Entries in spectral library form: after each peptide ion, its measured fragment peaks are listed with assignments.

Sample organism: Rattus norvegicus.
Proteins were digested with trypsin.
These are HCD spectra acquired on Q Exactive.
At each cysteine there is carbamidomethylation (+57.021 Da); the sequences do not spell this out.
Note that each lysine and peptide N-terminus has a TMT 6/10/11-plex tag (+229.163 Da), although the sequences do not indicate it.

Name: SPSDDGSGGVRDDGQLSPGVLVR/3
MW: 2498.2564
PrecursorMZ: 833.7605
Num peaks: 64
110.072 5
112.087 4 imm. R-NH3
155.082 12 internal-PG
158.092 8 y1-NH3
173.150 14
175.119 69 y1
186.153 4
211.144 4
230.170 80 tag ion
242.113 5 internal-SPG
254.150 14 internal-PGV
257.161 4 y2-NH3
289.207 33 a1
317.202 62 b1
376.275 10
387.272 5 y3
400.813 12
400.854 9
400.885 5
400.908 8
616.312 30 b4
623.387 9 y6-NH3
632.312 11
640.413 23 y6
680.820 4
702.345 9
727.446 22 y7
731.341 39 b5
737.833 30 b13++
738.335 45 b13++ iso1
744.327 9
801.989 10
820.086 4
824.090 14
828.090 28 p-NH3+++
830.373 17 b15++
840.528 5 y8
841.532 12
873.418 5
884.969 47 y18++
885.469 100 y18++ iso1
887.414 10
921.929 13
930.428 5 b17++
930.935 28
942.485 16 y19++
942.981 39
989.437 17 b9
1007.968 28
1025.609 42 y10
1043.502 11 y21++
1057.505 17
1084.027 4
1092.036 8 y22++
1092.537 66
1114.046 13
1136.559 10
1140.636 14 y11
1163.571 9
1172.074 23
1173.077 37
1255.664 5 y12
1256.670 8 y12 iso1
1395.735 8
Probability correct: 0.99

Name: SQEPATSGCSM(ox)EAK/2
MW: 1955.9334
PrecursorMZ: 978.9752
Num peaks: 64
104.241 1
105.216 3
105.220 3
117.798 1
124.047 1
175.156 2
177.292 1
230.170 26 tag ion
280.064 1
283.102 1
289.207 2 a1
301.243 2
317.202 8 b1
376.275 13 y1
400.979 2
401.064 2
401.166 1
401.248 3
401.286 6
401.314 7
401.336 4
401.532 1
401.574 2
417.264 2 a2
445.261 12 b2
447.312 12 y2
546.308 14 a3
574.303 31 b3
576.356 3 y3
633.374 2
671.353 2 b4
714.393 1 a5
742.389 5 b5
746.424 2 y5-CH4SO
901.472 2
903.951 7
906.456 2 y6-CH4SO
930.461 2 b7
937.962 5
946.974 100 p-CH4SO++
963.475 4 y7-CH4SO
970.467 2 y6
971.458 2
987.479 2 b8
1050.504 5 y8-CH4SO
1130.258 1
1147.521 2 b9
1151.547 2 y9-CH4SO
1301.622 2
1317.583 2 b11-CH4SO
1319.644 21 y11-CH4SO
1383.639 5 y11
1392.615 2
1448.666 7
1663.746 2
1734.806 4
1735.813 9
1736.788 5
1737.806 6
1799.808 1
1836.058 1
1907.236 2
1975.313 2
1997.210 1
Probability correct: 0.99

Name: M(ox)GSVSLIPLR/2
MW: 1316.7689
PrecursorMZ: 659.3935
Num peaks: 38
110.072 3
120.081 3
175.119 15 y1
183.149 4
186.153 1
211.144 3
230.170 13 tag ion
234.169 3
238.556 2
271.176 1 y2-NH3
285.212 1
286.184 1
292.194 1
313.207 1
368.229 9 y3-NH3
376.274 1
385.256 6 y3
400.252 1
400.517 4
400.543 2
400.796 1
611.424 1 y5
625.352 2
627.392 100 p-CH4SO++
643.358 5 b5-CH4SO
651.878 3
698.453 1 y6
728.445 1
756.445 11 b6-CH4SO
797.521 3 y7
820.439 1 b6
869.529 8 b7-CH4SO
941.579 7 y9
1024.609 4
1097.649 3
1098.661 13
1099.659 17
1162.656 1
Probability correct: 0.99

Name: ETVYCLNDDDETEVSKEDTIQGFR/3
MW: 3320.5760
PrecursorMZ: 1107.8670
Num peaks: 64
120.081 9 imm. F
123.129 20
123.134 10
123.166 8
133.043 8 imm. C(cam)
136.076 13 imm. Y
158.092 16 y1-NH3
173.149 14
175.119 42 y1
175.156 7
186.153 8
230.170 85 tag ion
324.101 7 internal-YC
331.217 29 a1
359.212 63 b1
379.208 21 y3
416.234 8
432.265 15 a2
460.260 66 b2
490.239 10 y4-NH3
507.267 15 y4
515.301 12
531.333 24 a3
541.319 11 b3-H2O
559.328 73 b3
620.351 12 y5
694.398 7
705.383 13 y10++
705.885 14 y10++ iso1
721.398 100 y6
754.917 19 y11++
791.413 10
836.424 21 y7
854.428 12 a5
869.963 14 y13++
882.421 46 b5
925.976 11 y14-NH3++
934.482 35 y14++
965.467 16 y8
983.488 7 y15-NH3++
991.994 25 y15++
992.497 42 y15++ iso1
995.505 23 b6
1041.004 7 y16-NH3++
1049.508 23 y16++
1093.524 19
1102.197 44 p-NH3+++
1109.551 13 b7
1164.548 13
1221.086 14
1224.576 23 b8
1301.099 30 b18++
1322.725 9 y9
1339.601 21 b9
1382.635 32
1409.759 23 y10
1454.628 16 b10
1455.627 19 b10 iso1
1482.693 17
1508.826 12 y11
1547.210 15
1566.732 7
1574.227 9 b23++
1583.234 29
Probability correct: 0.99